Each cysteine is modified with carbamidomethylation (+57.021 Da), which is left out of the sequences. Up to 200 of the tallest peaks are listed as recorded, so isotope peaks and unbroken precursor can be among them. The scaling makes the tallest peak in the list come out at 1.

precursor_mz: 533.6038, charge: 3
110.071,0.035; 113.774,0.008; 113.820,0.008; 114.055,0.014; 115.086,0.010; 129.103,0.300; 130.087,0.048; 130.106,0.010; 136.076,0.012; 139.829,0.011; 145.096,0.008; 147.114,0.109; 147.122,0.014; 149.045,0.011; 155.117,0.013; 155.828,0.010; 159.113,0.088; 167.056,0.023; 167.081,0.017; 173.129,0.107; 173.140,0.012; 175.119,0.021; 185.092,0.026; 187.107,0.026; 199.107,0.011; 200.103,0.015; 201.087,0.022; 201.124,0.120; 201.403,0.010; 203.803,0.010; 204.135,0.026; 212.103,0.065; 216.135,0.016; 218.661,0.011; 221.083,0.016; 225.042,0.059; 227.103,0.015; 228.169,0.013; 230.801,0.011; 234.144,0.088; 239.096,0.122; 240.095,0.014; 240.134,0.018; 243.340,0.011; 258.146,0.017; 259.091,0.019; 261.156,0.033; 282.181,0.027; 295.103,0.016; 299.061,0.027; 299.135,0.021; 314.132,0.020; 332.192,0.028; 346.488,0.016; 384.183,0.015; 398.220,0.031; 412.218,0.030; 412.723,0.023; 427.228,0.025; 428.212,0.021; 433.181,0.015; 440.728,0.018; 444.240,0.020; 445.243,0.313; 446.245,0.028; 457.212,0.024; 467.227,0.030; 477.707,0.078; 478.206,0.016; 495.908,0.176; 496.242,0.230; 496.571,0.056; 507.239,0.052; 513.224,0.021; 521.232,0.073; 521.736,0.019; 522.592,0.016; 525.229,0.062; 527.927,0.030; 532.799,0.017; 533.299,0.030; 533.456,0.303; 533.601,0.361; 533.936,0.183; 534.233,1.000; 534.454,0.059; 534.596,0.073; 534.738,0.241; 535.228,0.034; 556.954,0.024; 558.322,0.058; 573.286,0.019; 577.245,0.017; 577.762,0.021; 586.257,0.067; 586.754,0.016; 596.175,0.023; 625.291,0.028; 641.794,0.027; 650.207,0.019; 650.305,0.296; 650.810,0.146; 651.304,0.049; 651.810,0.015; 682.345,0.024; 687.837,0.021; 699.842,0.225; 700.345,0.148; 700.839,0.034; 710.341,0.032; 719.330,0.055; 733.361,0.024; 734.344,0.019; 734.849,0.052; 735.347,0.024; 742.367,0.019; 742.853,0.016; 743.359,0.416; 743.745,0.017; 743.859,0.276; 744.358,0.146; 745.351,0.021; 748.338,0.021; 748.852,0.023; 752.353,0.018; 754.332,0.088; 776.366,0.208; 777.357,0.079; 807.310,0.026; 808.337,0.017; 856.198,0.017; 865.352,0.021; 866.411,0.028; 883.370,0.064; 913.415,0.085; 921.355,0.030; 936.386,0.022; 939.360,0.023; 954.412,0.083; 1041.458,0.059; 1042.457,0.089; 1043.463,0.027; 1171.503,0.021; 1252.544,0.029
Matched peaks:
m/z 743.359: y13++
m/z 533.601: precursor+++
m/z 129.103: y1-H2O
m/z 650.305: y11++
m/z 743.859: y13++ iso1
m/z 699.842: y12++
m/z 776.366: y7
m/z 533.936: precursor+++ iso1
m/z 700.345: y12++ iso1
m/z 744.358: y13++ iso2
m/z 650.810: y11++ iso1
m/z 201.124: b2
m/z 147.114: y1
m/z 173.129: a2
m/z 1042.457: y9
m/z 159.113: int. SV-CO
m/z 234.144: y2
m/z 913.415: y8
m/z 586.257: y10++
m/z 719.330: y6
m/z 734.849: y13-NH3++
m/z 130.087: y1-NH3
m/z 110.071: imm H
m/z 412.218: b7++
m/z 527.927: precursor-NH3+++
m/z 282.181: b3-H2O
m/z 641.794: y11-NH3++
m/z 1043.463: y9 iso1
m/z 187.107: int. SV
m/z 735.347: y13-NH3++ iso1
m/z 457.212: y8++
m/z 412.723: b7++ iso1
m/z 513.224: y9-NH3++
m/z 428.212: y4-H2O
m/z 1171.503: y10
m/z 259.091: int. EE
m/z 734.344: y13-H2O++
m/z 240.134: int. KE-H2O
m/z 440.728: b8++
m/z 258.146: int. KE
m/z 577.245: y10-H2O++
m/z 586.754: y10++ iso1
m/z 216.135: y2-H2O
m/z 228.169: int. VK
m/z 130.106: y1-H2O iso1
Top hit: ISVKEEHGCLPN(deam)SK [99%]
PTMs: deamidation on N12
Elemental formula: C67H111N19O24S
Precursor error: +7.8 ppm
Share of listed intensity explained: 46%
Bonds covered: 10 of 13
Taxon: Homo sapiens
Observed mass: 1597.790 Da

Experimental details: In terms of species, the sample is from Homo sapiens. The peptides result from digestion with trypsin. Precursor fragmentation: HCD.